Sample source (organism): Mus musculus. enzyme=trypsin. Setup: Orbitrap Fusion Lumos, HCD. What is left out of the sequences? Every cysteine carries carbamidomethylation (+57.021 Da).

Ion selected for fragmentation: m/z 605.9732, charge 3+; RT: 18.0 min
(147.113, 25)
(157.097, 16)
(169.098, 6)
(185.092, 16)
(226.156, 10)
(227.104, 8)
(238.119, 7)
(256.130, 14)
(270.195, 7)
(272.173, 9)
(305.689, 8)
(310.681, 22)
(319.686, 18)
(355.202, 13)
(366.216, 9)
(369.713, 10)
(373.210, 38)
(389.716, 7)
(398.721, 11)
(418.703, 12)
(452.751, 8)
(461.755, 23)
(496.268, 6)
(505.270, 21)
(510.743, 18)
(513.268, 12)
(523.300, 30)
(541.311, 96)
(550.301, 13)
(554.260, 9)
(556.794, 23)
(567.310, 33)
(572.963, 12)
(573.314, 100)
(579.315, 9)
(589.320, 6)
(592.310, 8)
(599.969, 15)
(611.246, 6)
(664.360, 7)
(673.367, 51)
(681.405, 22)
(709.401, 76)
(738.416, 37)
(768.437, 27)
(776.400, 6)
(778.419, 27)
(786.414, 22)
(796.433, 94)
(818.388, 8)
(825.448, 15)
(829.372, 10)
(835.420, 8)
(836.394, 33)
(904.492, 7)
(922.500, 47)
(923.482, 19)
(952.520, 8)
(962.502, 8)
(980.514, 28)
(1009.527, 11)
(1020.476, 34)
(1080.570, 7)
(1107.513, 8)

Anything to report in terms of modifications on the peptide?
Yes, the peptide carries phosphorylation on T14.

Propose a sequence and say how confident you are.
RLPSSPASPSPKGT[Phospho]PEK
Chance of being right: 99%

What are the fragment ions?
147.113 y1; 373.210 y3; 611.246 y5; 836.394 y7; 418.703 y7²⁺; 1020.476 y9; 510.743 y9²⁺; 1107.513 y10; 554.260 y10²⁺; 270.195 b2; 541.311 b5; 319.686 b6²⁺; 709.401 b7; 355.202 b7²⁺; 796.433 b8; 398.721 b8²⁺; 980.514 b10; 513.268 y5-H3PO4; 738.416 y7-H3PO4; 818.388 y7-H2O; 369.713 y7-H3PO4²⁺; 825.448 y8-H3PO4; 922.500 y9-H3PO4; 461.755 y9-H3PO4²⁺; 1009.527 y10-H3PO4; 505.270 y10-H3PO4²⁺; 1080.570 y11-H3PO4; 589.320 y12-H3PO4²⁺; 523.300 b5-H2O; 310.681 b6-H2O²⁺; 778.419 b8-H2O; 389.716 b8-H2O²⁺; 962.502 b10-H2O; 673.367 b14-H3PO4²⁺; 786.414 b16-H3PO4²⁺; 681.405 a7; 768.437 a8; 952.520 a10; 573.314 p-H3PO4³⁺; 599.969 p-H2O³⁺; 157.097 internal PS-CO; 169.098 internal PA; 185.092 internal PS; 226.156 internal PK; 227.104 internal PE; 238.119 internal SPA-H2O; 256.130 internal SPA